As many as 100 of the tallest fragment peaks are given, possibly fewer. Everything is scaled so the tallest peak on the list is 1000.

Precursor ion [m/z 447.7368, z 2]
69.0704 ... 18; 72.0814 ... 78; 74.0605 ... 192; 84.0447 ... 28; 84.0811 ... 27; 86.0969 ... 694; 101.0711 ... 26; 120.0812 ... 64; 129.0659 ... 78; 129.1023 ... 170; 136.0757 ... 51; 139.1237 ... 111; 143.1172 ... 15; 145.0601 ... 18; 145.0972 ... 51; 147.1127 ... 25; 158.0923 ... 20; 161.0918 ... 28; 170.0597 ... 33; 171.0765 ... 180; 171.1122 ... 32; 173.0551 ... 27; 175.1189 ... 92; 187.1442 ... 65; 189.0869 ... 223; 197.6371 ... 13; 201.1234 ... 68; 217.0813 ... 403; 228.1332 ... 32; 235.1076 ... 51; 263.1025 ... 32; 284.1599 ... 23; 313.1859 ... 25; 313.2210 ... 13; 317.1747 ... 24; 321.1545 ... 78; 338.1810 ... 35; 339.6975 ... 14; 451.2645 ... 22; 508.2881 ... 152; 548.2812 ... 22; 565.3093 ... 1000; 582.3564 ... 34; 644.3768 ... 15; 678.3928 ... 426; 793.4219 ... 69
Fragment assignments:
y1 +R 175.1189
y2 +Y 338.1810
y3 +L 451.2645
y4 +G 508.2881
y5 +G 565.3093
y6 +I 678.3928
y6++ 339.6975
y7 +D 793.4219
b2 +TD 217.0813
y1-NH3 158.0923
y2-NH3 321.1545
y5-NH3 548.2812
a1 74.0605
a2 189.0869
int IG-CO 143.1172
int IG 171.1122
int IGG 228.1332
immonium L/I 86.0969
immonium Y 136.0757
Possible peptides:
1) TDIGGLYR (high, 99%)
Molecular formula: C39H63N11O13; Calculated monoisotopic mass: 893.4607 Da; Bonds covered: 7 of 7; Protein: CBM1 domain-containing protein (SMACR_06979, A0A8S8ZFE6); Location: 53-60; Precursor neutral mass: 893.459 Da; Order not shown by the fragments: none

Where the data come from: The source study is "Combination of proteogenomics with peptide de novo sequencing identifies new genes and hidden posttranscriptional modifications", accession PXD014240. Sample: Sordaria macrospora. The sample: strain: R19027 (wild type); genotype: wild type; genome: PRJNA391581; material: mycelium; time: 7 days; medium: BMM liquid medium; method: trypsin digestion, pH 8. The enzyme used for digestion was trypsin.